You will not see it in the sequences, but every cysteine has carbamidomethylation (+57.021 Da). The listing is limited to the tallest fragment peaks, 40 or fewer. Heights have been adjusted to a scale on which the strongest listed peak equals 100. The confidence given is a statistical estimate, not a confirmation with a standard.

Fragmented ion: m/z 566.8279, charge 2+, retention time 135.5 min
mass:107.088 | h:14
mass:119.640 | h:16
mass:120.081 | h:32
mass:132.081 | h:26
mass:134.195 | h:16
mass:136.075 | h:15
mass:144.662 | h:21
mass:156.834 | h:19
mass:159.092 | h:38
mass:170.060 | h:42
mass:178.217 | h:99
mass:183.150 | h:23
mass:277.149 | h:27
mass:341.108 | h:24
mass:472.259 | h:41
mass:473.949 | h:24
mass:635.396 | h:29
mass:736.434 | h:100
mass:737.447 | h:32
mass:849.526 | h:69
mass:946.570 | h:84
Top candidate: WPITILSFR
P(correct): 99%
PTMs: none | Elemental formula: C56H85N13O12 | Theoretical neutral mass: 1131.6441 Da | Matched intensity: 45% | Backbone bonds with an ion: 4 of 8 | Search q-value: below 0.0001 | From protein: Myelin regulatory factor (MYRF, Q9Y2G1)
Ions assigned:
mass:107.088 | h:14 | assignment:n/a
mass:119.640 | h:16 | assignment:n/a
mass:120.081 | h:32 | assignment:F immonium
mass:132.081 | h:26 | assignment:n/a
mass:134.195 | h:16 | assignment:n/a
mass:136.075 | h:15 | assignment:n/a
mass:144.662 | h:21 | assignment:n/a
mass:156.834 | h:19 | assignment:n/a
mass:159.092 | h:38 | assignment:W immonium
mass:170.060 | h:42 | assignment:n/a
mass:178.217 | h:99 | assignment:n/a
mass:183.150 | h:23 | assignment:n/a
mass:277.149 | h:27 | assignment:n/a
mass:341.108 | h:24 | assignment:n/a
mass:472.259 | h:41 | assignment:n/a
mass:473.949 | h:24 | assignment:n/a
mass:635.396 | h:29 | assignment:y5
mass:736.434 | h:100 | assignment:y6
mass:737.447 | h:32 | assignment:n/a
mass:849.526 | h:69 | assignment:y7
mass:946.570 | h:84 | assignment:y8

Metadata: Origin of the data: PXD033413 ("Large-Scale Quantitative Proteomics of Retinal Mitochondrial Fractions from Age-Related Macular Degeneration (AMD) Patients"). The sample was obtained from Homo sapiens. Recorded for this sample: material: retinal pigment epithelium, organelle-enriched fraction; clinical group: early AMD (Minnesota Grading System stage 2). Digestion protease: trypsin. Which instrument? Orbitrap Fusion Lumos.